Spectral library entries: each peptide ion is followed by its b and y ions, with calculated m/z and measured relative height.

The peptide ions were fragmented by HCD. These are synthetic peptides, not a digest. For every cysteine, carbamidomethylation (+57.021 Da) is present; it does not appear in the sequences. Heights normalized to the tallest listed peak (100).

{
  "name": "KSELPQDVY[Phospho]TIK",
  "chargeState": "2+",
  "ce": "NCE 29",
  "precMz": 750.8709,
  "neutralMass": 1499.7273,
  "data": [[1043.4810, 100, "y8"], [458.2609, 31, "b4"], [1372.6396, 19, "y11"], [147.1128, 13, "y1"], [1156.5649, 13, "y9"], [1354.6290, 13, "b11"], [522.2441, 11, "y8²⁺"], [703.3426, 11, "y5"], [604.2742, 9, "y4"], [798.3992, 8, "b7"], [897.4677, 8, "b8"], [345.1768, 7, "b3"], [1241.5449, 7, "b10"], [216.1343, 6, "b2"], [818.3696, 6, "y6"], [361.2445, 5, "y3"], [1140.4973, 5, "b9"], [1285.6075, 5, "y10"], [260.1969, 4, "y2"], [683.3723, 4, "b6"], [570.7523, 3, "b9²⁺"], [621.2761, 3, "b10²⁺"], [578.7861, 2, "y9²⁺"]]
}

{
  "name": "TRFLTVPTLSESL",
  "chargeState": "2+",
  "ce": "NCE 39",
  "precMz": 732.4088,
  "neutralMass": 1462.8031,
  "data": [[718.4246, 100, "b6"], [219.1339, 60, "y2"], [619.3562, 37, "b5"], [916.5251, 33, "b8"], [132.1019, 32, "y1"], [1029.6091, 10, "b9"], [258.1561, 9, "b2"], [518.3085, 8, "b4"], [1245.6837, 8, "b11"], [1116.6411, 7, "b10"], [746.3931, 6, "y7"], [405.2245, 5, "b3"], [348.1765, 2, "y3"], [408.2423, 2, "b7²⁺"], [435.2086, 2, "y4"], [458.7662, 2, "b8²⁺"], [359.7159, 1, "b6²⁺"], [815.4774, 1, "b7"]]
}

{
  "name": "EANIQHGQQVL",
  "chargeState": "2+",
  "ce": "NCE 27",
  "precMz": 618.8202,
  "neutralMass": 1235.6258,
  "data": [[1006.4701, 100, "b9"], [503.7387, 96, "b9²⁺"], [878.4115, 60, "b8"], [231.1703, 40, "y2"], [553.2729, 35, "b10²⁺"], [132.1019, 29, "y1"], [439.7094, 18, "b8²⁺"], [315.1299, 16, "b3"], [428.2140, 14, "b4"], [201.0870, 13, "b2"], [1036.5535, 11, "y9"], [809.4265, 9, "y7"], [750.3529, 8, "b7"], [1105.5385, 8, "b10"], [693.3315, 7, "b6"], [922.5105, 7, "y8"]]
}

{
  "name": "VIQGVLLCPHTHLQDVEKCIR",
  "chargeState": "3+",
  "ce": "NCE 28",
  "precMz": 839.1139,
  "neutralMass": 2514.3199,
  "data": [[1010.0168, 100, "y16²⁺"], [1088.0618, 88, "y18²⁺"], [816.9174, 62, "y13²⁺"], [953.4747, 60, "y15²⁺"], [896.9327, 55, "y14²⁺"], [768.3910, 32, "y12²⁺"], [398.2398, 30, "b4"], [1152.0909, 25, "y19²⁺"], [213.1598, 22, "b2"], [1059.5510, 20, "y17²⁺"], [341.2183, 18, "b3"], [497.3082, 18, "b5"], [610.3923, 10, "b6"], [804.4396, 10, "y6"], [1047.5251, 8, "y8"], [175.1190, 5, "y1"], [699.8616, 5, "y11²⁺"], [919.4666, 5, "y7"], [1160.6093, 2, "y9"]]
}

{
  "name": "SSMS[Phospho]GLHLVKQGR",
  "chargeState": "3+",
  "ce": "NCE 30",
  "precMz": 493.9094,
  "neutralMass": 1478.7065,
  "data": [[587.8082, 100, "y10²⁺"], [175.0713, 94, "b2"], [419.2563, 92, "y7²⁺"], [504.3091, 85, "y9²⁺"], [587.3624, 84, "y5"], [488.2939, 67, "y4"], [700.4464, 58, "y6"], [360.1990, 35, "y3"], [696.8445, 27, "y12²⁺"], [837.5054, 23, "y7"], [350.7269, 20, "y6²⁺"], [475.7983, 16, "y8²⁺"], [175.1190, 12, "y1"], [232.1404, 12, "y2"], [244.6506, 10, "y4²⁺"], [294.1848, 8, "y5²⁺"], [1007.6109, 3, "y9"]]
}

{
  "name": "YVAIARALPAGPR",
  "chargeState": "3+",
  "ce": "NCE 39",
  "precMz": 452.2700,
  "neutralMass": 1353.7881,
  "data": [[546.8354, 100, "y11²⁺"], [497.2831, 33, "y5"], [596.3697, 29, "y12²⁺"], [263.1390, 15, "b2"], [511.3169, 14, "y10²⁺"], [175.1190, 12, "y1"], [681.4042, 12, "y7"], [454.7749, 10, "y9²⁺"], [400.2303, 8, "y4"], [329.1932, 7, "y3"], [610.3671, 7, "y6"], [249.1452, 4, "y5²⁺"], [272.1717, 3, "y2"], [419.2563, 3, "y8²⁺"], [334.1761, 2, "b3"], [674.3984, 1, "b6"]]
}

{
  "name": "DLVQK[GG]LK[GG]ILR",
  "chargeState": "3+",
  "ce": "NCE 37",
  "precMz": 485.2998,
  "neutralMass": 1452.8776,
  "data": [[756.5090, 100, "y5"], [643.4250, 91, "y4"], [229.1183, 82, "b2"], [401.2871, 81, "y3"], [998.6469, 59, "y6"], [175.1190, 54, "y1"], [288.2030, 44, "y2"], [499.8271, 18, "y6²⁺"], [328.1867, 9, "b3"], [378.7581, 7, "y5²⁺"], [1126.7054, 7, "y7"], [613.3906, 5, "y8²⁺"], [322.2161, 4, "y4²⁺"], [563.8564, 3, "y7²⁺"]]
}